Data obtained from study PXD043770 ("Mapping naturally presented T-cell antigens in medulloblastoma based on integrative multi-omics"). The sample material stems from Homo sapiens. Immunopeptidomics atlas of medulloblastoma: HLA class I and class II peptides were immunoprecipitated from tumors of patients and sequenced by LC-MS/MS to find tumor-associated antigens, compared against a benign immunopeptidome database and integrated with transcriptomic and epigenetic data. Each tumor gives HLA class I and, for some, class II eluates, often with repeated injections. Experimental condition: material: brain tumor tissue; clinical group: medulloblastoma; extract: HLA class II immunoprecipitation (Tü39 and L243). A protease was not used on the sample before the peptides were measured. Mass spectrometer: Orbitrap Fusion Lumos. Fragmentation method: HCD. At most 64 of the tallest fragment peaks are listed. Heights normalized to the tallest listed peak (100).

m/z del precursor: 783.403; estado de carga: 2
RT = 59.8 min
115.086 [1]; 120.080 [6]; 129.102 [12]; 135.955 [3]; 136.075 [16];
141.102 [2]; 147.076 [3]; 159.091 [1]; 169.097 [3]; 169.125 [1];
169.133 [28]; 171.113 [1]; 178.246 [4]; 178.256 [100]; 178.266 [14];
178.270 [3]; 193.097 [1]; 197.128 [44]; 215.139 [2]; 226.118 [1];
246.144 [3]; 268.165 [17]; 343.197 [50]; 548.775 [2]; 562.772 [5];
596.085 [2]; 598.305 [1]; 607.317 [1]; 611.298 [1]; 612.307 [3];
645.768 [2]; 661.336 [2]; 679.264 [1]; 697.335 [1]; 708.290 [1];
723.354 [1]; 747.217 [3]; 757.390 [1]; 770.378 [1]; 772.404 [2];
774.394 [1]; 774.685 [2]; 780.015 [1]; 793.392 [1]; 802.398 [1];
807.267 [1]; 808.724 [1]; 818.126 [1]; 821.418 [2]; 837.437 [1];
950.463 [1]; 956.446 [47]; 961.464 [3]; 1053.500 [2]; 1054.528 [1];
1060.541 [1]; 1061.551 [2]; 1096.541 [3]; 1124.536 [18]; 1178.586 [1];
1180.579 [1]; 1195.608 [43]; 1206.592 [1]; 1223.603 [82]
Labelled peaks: 147.076 y2 +AG; 246.144 y3 +V; 343.197 y4 +P; 607.317 b5; 956.446 b8 +SFD; 1053.500 b9 +P; 1124.536 b10 +A; 562.772 b10++; 1223.603 b11 +V; 612.307 b11++; 1096.541 a10; 1195.608 a11; 774.394 parent-H2O++; 141.102 int PA-CO; 169.097 int PA; 169.133 int VP-CO; 171.113 int AV; 197.128 int VP; 268.165 int PAV; 120.080 imm F; 136.075 imm Y
Sequence: YSSIRSFDPAVPVAG
Match confidence: 0.99
Elemental formula: C71H108N18O22; Organism: Homo sapiens; Precursor neutral mass: 1564.791 Da; Order not shown by the fragments: Y1-R5, S6-D8, A14-G15